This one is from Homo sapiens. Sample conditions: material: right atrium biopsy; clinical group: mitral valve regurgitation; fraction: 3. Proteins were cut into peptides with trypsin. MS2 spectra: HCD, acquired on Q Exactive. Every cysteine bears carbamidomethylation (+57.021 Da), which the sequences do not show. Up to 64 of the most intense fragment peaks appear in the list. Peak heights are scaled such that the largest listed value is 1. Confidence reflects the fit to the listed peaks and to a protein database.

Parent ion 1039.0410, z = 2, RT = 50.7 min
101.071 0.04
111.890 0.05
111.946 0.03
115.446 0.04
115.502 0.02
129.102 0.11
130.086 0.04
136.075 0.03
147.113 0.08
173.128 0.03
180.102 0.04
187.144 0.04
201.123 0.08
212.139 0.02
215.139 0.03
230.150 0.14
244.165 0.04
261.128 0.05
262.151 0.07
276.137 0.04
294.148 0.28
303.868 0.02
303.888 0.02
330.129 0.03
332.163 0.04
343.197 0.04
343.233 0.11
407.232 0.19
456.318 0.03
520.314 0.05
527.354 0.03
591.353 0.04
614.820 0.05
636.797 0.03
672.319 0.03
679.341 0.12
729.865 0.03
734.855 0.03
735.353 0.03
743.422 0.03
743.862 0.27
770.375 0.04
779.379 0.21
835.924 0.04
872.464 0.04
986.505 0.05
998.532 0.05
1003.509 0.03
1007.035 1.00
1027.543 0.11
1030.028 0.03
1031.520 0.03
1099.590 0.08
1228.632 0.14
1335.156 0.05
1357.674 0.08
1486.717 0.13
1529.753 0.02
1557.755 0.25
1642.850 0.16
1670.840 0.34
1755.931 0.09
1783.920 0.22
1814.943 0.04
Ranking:
* TLQMLRENLEEEAIIM[Oxidation]K [0.99]
Modifications: oxidation on M16
Elemental formula: C88H153N23O30S2
Precursor error: +3.8 ppm
Explained intensity: 84%
Cleavages seen: 13 of 16
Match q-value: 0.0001
Organism: Homo sapiens
Neutral mass: 2076.067 Da
Peak assignments: 147.113 is y1, 294.148 is y2, 407.232 is y3, 520.314 is y4, 591.353 is y5, 215.139 is b2, 343.197 is b3, 743.422 is b6, 872.464 is b7, 986.505 is b8, 1099.590 is b9, 1228.632 is b10, 614.820 is b10^2, 1357.674 is b11, 679.341 is b11^2, 1486.717 is b12, 743.862 is b12^2, 1557.755 is b13, 779.379 is b13^2, 1670.840 is b14, 835.924 is b14^2, 1783.920 is b15, 129.102 is y1-H2O, 130.086 is y1-NH3, 230.150 is y2-CH4SO, 276.137 is y2-H2O, 343.233 is y3-CH4SO, 456.318 is y4-CH4SO, 527.354 is y5-CH4SO, 734.855 is b12-H2O^2, 735.353 is b12-NH3^2, 770.375 is b13-H2O^2, 187.144 is a2, 1529.753 is a13, 1642.850 is a14, 1755.931 is a15, 1007.035 is prec-CH4SO^2, 1030.028 is prec-H2O^2, 261.128 is int(IM[Oxidation]), 330.129 is int(EEA), 101.071 is imm Q